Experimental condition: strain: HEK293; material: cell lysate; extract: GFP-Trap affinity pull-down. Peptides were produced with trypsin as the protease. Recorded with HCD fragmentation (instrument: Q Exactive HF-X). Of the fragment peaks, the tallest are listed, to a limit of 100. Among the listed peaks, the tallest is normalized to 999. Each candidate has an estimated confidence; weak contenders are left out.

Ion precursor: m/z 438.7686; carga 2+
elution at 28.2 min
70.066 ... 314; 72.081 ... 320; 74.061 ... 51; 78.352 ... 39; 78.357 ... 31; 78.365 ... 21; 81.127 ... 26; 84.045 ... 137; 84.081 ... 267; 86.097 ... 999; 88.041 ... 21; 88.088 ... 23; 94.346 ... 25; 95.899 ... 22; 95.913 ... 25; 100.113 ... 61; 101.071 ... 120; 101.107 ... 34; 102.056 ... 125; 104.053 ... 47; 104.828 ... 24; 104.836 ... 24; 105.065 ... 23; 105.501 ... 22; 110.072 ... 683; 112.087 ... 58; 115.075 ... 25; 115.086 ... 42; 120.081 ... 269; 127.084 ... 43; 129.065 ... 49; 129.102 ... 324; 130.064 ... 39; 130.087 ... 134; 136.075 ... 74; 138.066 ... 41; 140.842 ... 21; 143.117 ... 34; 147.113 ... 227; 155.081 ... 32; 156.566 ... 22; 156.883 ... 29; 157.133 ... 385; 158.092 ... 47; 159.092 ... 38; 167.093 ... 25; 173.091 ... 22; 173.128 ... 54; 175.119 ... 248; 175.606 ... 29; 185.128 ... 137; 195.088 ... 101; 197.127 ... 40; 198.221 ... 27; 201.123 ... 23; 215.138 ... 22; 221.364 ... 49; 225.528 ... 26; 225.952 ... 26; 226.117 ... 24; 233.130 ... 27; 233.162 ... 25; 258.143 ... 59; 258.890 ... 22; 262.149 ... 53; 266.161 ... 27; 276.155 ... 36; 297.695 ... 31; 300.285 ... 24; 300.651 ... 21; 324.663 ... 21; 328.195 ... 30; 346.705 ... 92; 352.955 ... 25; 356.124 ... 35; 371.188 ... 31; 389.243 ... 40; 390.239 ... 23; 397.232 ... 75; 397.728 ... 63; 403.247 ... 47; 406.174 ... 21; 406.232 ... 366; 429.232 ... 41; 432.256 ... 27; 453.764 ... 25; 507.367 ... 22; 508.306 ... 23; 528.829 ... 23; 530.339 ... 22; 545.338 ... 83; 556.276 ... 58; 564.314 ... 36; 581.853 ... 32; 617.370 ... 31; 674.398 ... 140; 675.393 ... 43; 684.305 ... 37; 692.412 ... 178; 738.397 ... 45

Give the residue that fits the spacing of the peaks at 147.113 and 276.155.
The spacing comes out at 129.042. That corresponds to glutamate (E), residue mass 129.043.

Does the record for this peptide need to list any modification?
Nope.

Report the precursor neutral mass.
In daltons, 875.523, from (m/z − 1.00728) × 2.

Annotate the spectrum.
84.045 -> imm. E-H2O; 84.081 -> imm. K-NH3; 86.097 -> imm. L/I; 101.107 -> imm. K; 102.056 -> imm. E; 112.087 -> imm. R-NH3; 120.081 -> imm. F; 129.102 -> y1-H2O; 130.087 -> y1-NH3; 147.113 -> y1; 157.133 -> a2; 185.128 -> b2; 258.143 -> y2-H2O; 276.155 -> y2; 346.705 -> y5^2; 403.247 -> y6^2; 432.256 -> y3; 530.339 -> int(LFIR); 545.338 -> y4; 674.398 -> y5-H2O; 692.412 -> y5

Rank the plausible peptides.
1) ALFIREK (0.98)

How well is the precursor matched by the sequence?
The error is -0.3 ppm relative to the theoretical m/z of 438.7687.

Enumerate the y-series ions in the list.
y1, y2, y3, y4, y5 and y6.